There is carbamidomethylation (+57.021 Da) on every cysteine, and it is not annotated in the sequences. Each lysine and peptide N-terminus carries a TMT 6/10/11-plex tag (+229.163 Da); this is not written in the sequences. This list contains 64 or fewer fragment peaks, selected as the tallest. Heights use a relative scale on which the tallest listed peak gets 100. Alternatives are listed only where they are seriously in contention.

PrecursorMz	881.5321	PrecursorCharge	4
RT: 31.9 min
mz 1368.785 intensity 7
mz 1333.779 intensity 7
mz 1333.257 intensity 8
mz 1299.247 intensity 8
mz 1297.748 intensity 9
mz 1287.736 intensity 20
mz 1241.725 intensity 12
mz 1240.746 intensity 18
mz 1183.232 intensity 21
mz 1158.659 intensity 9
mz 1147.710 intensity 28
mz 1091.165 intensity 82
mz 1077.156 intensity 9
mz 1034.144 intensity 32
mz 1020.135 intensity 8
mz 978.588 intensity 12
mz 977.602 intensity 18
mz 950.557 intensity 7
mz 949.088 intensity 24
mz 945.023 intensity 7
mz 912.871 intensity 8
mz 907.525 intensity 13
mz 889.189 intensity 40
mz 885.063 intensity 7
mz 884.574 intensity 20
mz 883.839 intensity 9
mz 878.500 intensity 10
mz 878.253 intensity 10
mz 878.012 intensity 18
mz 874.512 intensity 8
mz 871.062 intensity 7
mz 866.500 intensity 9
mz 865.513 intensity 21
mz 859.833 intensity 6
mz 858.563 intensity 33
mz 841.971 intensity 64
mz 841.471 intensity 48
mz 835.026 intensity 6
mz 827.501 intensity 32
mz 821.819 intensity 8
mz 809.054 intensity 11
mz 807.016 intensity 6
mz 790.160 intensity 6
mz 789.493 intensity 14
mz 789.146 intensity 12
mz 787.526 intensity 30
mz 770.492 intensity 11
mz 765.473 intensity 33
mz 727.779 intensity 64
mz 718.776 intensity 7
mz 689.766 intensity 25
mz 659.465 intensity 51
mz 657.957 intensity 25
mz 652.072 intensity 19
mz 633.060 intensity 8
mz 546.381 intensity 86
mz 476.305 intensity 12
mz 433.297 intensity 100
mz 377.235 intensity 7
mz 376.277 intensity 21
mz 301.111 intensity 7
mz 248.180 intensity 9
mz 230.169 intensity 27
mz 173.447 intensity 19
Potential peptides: {"KAVSIKPEAGVEGLNIADNAAQLIGK": "99%"}
Modifications: only the fixed ones
Formula: C146[13C]16H276N36[15N]4O45
Calculated mass: 3522.0956 Da
Precursor mass error: +1.0 ppm
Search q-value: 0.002
From protein: Cysteine synthase, chloroplastic/chromoplastic (OASB, P47999)
Species: Arabidopsis thaliana
Peptide ends: one end was not made by the enzyme
Labelled peaks:
- 433.297: y2
- 546.381: y3
- 1091.165: b15++
- 727.779: b15+++
- 659.465: y4
- 889.189: b20+++
- 858.563: y6
- 765.473: b16+++
- 1034.144: b14++
- 827.501: b18+++
- 787.526: y5
- 1147.710: b16++
- 230.169: intact tag
- 657.957: b6++
- 689.766: b14+++
- 949.088: b12++
- 376.277: y1
- 865.513: b19+++
- 1183.232: b17++
- 884.574: b11++
- 652.072: b13+++
- 977.602: b13++
- 1240.746: b18++
- 789.146: b17+++
- 770.492: y5-NH3
- 878.500: y15++
- 1297.748: b19++
- 1158.659: y9
- 912.871: b21+++
- 1333.257: b20++
- 633.060: b12+++
- 1368.785: b21++
- 835.026: b10++

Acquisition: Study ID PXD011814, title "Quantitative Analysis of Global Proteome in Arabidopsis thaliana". The sample was obtained from Arabidopsis thaliana. The sample: material: seedling. Cleaved with trypsin. The instrument was Q Exactive, and the fragmentation method was HCD.